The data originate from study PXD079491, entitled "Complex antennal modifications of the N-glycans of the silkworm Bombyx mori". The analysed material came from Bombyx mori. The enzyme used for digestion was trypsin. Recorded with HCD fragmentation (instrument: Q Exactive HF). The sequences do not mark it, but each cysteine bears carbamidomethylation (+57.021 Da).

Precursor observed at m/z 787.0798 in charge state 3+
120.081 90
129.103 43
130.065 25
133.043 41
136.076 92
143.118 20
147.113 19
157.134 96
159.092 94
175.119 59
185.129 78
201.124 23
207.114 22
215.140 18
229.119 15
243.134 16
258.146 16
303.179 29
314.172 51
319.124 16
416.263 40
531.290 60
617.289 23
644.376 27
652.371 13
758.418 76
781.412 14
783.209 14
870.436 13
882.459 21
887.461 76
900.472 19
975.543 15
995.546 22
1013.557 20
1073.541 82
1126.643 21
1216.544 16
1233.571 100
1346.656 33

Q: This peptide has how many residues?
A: Number of residues: 20.

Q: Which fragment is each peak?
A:
ion	m/z
imm C(cam)	133.043
a2	157.134
imm W	159.092
y1	175.119
b2	185.129
int. VE-CO	201.124
int. TL	215.140
int. VE	229.119
int. LE	243.134
int. LGS	258.146
y2	303.179
b3	314.172
y3	416.263
y4	531.290
y9++	617.289
y5	644.376
b7-H2O	652.371
y6	758.418
b8-H2O	781.412
y7-NH3	870.436
b9-H2O	882.459
y7	887.461
b9	900.472
b10-H2O	995.546
b10	1013.557
y8	1073.541
b11	1126.643
y9-NH3	1216.544
y9	1233.571
y10	1346.656

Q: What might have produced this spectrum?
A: ALELGSVETLICWENLDIQR
ID confidence: almost certain